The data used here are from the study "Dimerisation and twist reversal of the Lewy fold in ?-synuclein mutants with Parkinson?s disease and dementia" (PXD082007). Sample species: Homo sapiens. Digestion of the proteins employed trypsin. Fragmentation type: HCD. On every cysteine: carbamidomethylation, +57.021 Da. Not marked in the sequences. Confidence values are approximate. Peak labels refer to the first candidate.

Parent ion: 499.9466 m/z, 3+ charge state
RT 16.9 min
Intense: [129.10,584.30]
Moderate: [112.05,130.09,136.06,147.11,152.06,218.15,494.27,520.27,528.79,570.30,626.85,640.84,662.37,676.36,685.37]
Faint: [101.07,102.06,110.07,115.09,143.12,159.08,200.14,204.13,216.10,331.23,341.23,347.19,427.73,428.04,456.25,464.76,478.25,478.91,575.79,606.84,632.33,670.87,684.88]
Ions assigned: 101.07 (imm Q) | 102.06 (imm E) | 129.10 (y1-H2O) | 130.09 (y1-NH3) | 147.11 (y1) | 200.14 (y2-H2O) | 218.15 (y2) | 331.23 (y3) | 427.73 (b7++) | 456.25 (b8++) | 494.27 (parent-NH3+++) | 520.27 (b9++) | 575.79 (b10-NH3++) | 584.30 (b10++) | 632.33 (b11-NH3++) | 640.84 (b11++) | 676.36 (b12++)
Assignment: RQVGREQGQQLAK (prob. 99%)
Molecular formula: C61H108N24O20 | Theoretical neutral mass: 1496.8172 Da | Mass error: +0.5 ppm | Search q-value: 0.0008 | Taxon: Homo sapiens | Observed mass: 1496.818 Da